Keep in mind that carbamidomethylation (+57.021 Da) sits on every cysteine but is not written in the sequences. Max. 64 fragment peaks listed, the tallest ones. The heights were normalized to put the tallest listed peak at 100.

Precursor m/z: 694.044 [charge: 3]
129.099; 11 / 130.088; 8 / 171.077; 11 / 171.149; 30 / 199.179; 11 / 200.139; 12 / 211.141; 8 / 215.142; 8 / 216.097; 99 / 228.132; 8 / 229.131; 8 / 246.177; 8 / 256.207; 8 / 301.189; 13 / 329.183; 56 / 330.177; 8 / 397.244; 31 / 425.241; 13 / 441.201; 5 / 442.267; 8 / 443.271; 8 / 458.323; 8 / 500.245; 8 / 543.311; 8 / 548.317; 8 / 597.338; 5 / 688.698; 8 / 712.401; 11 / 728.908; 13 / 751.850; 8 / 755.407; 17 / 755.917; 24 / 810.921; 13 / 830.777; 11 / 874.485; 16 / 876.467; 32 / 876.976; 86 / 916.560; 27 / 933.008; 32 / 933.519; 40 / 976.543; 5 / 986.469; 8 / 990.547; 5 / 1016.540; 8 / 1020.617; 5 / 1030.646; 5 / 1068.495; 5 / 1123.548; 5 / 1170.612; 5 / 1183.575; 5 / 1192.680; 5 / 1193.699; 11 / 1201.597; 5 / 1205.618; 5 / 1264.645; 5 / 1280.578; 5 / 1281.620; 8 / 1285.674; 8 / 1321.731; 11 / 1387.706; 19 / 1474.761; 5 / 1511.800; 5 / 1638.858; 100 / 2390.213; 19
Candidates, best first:
#1 TNLLESTEYLGTKGDVIVK (prob. 0.90)
Modifications: none
Elemental formula: C92H154N22O32
Calculated monoisotopic mass: 2079.1100 Da
Bond coverage: 8 of 18
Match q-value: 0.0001
Observed mass: 2079.110 Da
Order taken from the database: T1-N2, S6-T7, Y9-L10, G11-I17, V18-K19
Assigned peaks:
y1-NH3	130.088
NL-CO internal	200.139
b2	216.097
NL internal	228.132
y2	246.177
a3	301.189
b3	329.183
b4-NH3	425.241
b4	442.267
y14^2	755.407
y15-H2O^2	810.921
y16^2	876.467
y9	916.560
y17^2	933.008
y11	1192.680
y12	1321.731
y15	1638.858

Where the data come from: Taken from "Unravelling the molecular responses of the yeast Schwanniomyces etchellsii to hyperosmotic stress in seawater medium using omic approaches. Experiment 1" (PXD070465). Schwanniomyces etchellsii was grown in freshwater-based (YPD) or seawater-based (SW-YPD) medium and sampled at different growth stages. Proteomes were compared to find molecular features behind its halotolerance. The sample: organism: Schwanniomyces etchellsii; strain: CECT 11406; material: yeast cells. For digestion, trypsin was used. The mass spectrometer was TripleTOF 6600+.